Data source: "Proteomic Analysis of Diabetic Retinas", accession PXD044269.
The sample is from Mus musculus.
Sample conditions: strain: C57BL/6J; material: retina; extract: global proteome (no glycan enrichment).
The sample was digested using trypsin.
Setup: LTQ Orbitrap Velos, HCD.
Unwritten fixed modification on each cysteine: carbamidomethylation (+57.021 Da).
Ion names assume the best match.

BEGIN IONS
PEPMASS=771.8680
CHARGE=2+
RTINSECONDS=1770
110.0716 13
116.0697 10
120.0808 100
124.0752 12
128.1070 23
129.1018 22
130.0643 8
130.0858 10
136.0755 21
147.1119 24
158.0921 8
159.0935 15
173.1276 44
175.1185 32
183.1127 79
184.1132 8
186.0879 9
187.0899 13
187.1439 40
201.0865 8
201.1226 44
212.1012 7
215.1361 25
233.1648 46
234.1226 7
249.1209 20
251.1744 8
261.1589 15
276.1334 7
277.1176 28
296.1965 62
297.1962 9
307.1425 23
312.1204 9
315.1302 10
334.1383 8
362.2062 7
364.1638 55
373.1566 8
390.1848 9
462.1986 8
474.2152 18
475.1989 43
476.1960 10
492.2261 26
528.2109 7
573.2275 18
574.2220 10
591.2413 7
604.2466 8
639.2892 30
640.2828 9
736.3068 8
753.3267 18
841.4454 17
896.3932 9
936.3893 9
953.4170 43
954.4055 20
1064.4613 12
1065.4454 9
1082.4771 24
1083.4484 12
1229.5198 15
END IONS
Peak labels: 120.0808 imm. F, 129.1018 y1-18, 130.0858 y1-17, 147.1119 y1, 158.0921 internal-QG-28, 173.1276 a2, 183.1127 b2-18, 186.0879 internal-QG, 187.1439 internal-TL-28, 201.0865 internal-GE[Methyl], 201.1226 b2, 215.1361 internal-TL, 233.1648 internal-LF-28, 249.1209 internal-FE-28, 261.1589 internal-LF, 276.1334 internal-FQ, 277.1176 internal-FE, 296.1965 b3-18, 307.1425 y2, 315.1302 internal-GE[Methyl]N, 334.1383 internal-FEG, 362.2062 internal-TLF, 364.1638 y3, 462.1986 internal-GE[Methyl]NF, 474.2152 y4-18, 475.1989 y4-17, 492.2261 y4, 639.2892 y5, 736.3068 y6-17, 753.3267 y6, 896.3932 y7, 936.3893 y8-17, 953.4170 y8, 1064.4613 y9-18, 1065.4454 y9-17, 1229.5198 y10
ID: VTLFEGE[Methyl]NFQGCK
Conf.: 90%
Also possible: none found
Molecular formula: C68H103N17O22S; Monoisotopic mass: 1541.7184 Da; Error: +2.0 ppm; Bonds covered: 10 of 12; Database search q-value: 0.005; From protein: Beta-crystallin A2 (Cryba2, Q9JJV1); Position in protein: 108-120; Species: Mus musculus; Precursor neutral mass: 1541.721 Da; Order not shown by the fragments: V1-T2, F4-E5